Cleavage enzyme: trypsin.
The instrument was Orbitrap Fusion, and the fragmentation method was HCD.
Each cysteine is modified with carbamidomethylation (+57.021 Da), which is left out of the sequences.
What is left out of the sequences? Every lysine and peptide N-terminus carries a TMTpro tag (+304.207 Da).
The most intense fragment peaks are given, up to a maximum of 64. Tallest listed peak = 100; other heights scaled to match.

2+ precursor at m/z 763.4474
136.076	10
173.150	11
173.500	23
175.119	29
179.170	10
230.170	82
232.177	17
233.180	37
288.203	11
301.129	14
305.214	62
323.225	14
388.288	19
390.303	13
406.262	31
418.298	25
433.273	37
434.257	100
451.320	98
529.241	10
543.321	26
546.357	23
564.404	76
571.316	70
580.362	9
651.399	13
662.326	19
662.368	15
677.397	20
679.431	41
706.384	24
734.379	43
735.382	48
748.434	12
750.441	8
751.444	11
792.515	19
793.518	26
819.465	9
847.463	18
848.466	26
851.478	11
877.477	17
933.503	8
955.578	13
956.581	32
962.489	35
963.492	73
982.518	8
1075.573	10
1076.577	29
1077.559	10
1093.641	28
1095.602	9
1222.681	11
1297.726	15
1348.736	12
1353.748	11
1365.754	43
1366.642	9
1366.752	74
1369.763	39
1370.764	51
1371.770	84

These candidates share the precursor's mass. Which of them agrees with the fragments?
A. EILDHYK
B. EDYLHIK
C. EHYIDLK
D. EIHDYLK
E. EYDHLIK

The peptide is EHYIDLK (C).

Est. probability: 0.99
Peak labels:
mz,ion
136.076,immonium Y
305.214,whole tag
406.262,a(1)
434.257,b(1)
451.320,y(1)
529.241,int HYID
543.321,a(2)
564.404,y(2)
571.316,b(2)
679.431,y(3)
706.384,a(3)
734.379,b(3)
792.515,y(4)
819.465,a(4)
847.463,b(4)
955.578,y(5)
962.489,b(5)
1075.573,b(6)